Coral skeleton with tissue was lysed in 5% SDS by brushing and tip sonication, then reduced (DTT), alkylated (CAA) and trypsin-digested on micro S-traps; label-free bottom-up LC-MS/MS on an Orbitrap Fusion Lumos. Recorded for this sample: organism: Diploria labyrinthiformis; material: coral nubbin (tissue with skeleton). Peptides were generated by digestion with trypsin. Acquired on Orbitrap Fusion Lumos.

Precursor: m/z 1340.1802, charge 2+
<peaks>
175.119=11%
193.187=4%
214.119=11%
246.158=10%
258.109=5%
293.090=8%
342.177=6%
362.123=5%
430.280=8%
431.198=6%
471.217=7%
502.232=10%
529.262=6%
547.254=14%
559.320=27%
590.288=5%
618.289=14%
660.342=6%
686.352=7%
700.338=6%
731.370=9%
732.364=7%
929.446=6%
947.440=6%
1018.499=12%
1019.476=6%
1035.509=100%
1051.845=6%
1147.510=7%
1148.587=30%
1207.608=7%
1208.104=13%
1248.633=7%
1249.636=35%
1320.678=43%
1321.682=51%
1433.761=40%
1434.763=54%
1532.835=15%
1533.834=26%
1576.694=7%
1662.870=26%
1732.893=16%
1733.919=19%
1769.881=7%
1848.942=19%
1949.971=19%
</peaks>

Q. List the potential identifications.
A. AAAFEGALTDAEVLATLPTYDEAIAR, probability 99%

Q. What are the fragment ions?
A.
  175.119 y1
  246.158 y2
  430.280 y4
  559.320 y5
  1035.509 y9
  1148.587 y10
  1249.636 y11
  1320.678 y12
  1433.761 y13
  1532.835 y14
  1732.893 y16
  214.119 b3
  547.254 b6
  618.289 b7
  731.370 b8
  947.440 b10
  1018.499 b11
  1147.510 b12
  929.446 b10-H2O
  258.109 int EGA
  1321.682 y12+i
  1434.763 y13+i
  1533.834 y14+i

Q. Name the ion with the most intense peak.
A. At m/z 1035.509 the ion is y9, which denotes the last 9 residues (PTYDEAIAR), charge 1+.

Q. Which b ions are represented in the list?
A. b3, b6, b7, b8, b10, b11 and b12.

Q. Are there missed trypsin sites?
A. Zero.